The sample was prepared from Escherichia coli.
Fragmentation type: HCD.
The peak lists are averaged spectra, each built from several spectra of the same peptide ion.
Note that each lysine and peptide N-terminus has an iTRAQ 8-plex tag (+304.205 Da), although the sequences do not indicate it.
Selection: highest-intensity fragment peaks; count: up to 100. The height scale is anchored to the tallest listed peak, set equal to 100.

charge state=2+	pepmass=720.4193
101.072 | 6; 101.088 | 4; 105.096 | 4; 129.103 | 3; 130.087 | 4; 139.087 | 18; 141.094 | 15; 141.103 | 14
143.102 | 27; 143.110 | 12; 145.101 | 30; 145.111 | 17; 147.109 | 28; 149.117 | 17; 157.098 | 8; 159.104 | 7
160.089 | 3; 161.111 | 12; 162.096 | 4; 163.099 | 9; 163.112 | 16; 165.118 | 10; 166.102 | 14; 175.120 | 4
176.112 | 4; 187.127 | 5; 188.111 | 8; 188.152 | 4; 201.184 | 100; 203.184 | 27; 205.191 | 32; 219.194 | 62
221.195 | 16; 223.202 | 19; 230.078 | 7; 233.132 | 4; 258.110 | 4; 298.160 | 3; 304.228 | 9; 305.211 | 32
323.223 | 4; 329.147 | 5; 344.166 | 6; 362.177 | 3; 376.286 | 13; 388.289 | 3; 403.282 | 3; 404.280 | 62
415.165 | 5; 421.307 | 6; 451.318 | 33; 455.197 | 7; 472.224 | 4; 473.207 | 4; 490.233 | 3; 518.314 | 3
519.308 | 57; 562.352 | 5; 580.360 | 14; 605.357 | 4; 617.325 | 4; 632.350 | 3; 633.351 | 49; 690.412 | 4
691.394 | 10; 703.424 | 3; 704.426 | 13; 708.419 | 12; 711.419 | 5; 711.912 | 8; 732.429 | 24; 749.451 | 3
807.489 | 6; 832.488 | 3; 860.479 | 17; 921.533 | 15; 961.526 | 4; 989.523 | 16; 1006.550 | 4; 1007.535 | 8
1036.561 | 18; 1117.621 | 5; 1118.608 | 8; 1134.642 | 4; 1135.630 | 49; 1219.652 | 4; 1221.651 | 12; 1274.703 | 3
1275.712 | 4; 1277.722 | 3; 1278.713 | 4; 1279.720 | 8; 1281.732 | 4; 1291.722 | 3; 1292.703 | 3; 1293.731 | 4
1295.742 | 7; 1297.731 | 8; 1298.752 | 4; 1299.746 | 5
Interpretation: VDNVQEK
ID confidence: 99%
Modified residues: only the fixed ones; Molecular formula: C48[13C]14H106N16[15N]2O20; Theoretical neutral mass: 1438.8241 Da; Explained intensity: 32%; Backbone bonds with an ion: 6 of 6; Source protein: GTPase Era (era, P06616); Order not fixed by the main ion series: none
Matched peaks: 101.07 is Q immonium; 305.21 is intact tag; 329.15 is internal DNV; 376.29 is a1; 404.28 is b1; 451.32 is y1; 519.31 is b2; 562.35 is y2-H2O; 580.36 is y2; 605.36 is a3; 633.35 is b3; 690.41 is y3-H2O; 691.39 is y3-NH3; 708.42 is y3; 711.42 is parent-H2O 2+; 711.91 is parent-NH3 2+; 807.49 is y4; 832.49 is a5; 860.48 is b5; 921.53 is y5; 961.53 is a6; 989.52 is b6; 1036.56 is y6